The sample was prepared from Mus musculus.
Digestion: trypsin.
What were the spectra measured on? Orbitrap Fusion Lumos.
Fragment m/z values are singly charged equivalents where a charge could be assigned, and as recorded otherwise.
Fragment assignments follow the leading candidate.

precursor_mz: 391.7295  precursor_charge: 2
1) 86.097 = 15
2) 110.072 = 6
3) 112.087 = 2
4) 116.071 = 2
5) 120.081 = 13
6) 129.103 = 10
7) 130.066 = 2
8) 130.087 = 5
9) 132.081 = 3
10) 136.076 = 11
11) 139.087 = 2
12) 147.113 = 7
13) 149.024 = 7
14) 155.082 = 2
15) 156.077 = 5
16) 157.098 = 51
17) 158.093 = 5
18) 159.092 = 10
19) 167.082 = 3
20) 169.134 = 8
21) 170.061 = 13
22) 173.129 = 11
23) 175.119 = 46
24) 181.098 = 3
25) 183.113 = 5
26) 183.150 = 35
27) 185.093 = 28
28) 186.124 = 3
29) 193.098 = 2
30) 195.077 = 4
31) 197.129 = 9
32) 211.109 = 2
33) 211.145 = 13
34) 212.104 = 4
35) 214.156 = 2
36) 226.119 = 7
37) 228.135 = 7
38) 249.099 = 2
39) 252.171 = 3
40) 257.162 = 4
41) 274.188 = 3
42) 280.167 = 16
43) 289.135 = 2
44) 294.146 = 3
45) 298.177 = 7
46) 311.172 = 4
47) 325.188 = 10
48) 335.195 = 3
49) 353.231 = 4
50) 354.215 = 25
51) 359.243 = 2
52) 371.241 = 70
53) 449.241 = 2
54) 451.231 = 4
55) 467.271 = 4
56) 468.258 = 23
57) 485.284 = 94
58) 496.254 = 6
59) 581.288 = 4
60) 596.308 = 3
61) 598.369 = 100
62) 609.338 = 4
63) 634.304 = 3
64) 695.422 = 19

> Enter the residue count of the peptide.
It has 7 residues.

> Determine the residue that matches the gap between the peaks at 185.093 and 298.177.
The step is 113.084; leucine or isoleucine (L/I) has residue mass 113.084 and matches it.

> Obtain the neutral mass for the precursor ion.
781.444 Da [(m/z − 1.00728) × 2].

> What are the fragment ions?
175.12: y1, 274.19: y2, 371.24: y3, 485.28: y4, 598.37: y5, 695.42: y6, 185.09: b2, 298.18: b3, 158.09: y1-NH3, 257.16: y2-NH3, 353.23: y3-H2O, 354.22: y3-NH3, 467.27: y4-H2O, 468.26: y4-NH3, 167.08: b2-H2O, 280.17: b3-H2O, 157.10: a2, 169.13: int(PV-CO), 183.15: int(PL-CO), 197.13: int(PV), 211.15: int(PL), 212.10: int(NP), 228.14: int(LN), 311.17: int(NPV), 325.19: int(PLN), 86.10: Imm-L/I, 112.09: Imm-R-NH3

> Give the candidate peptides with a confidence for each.
SPLNPVR (prob. 0.99)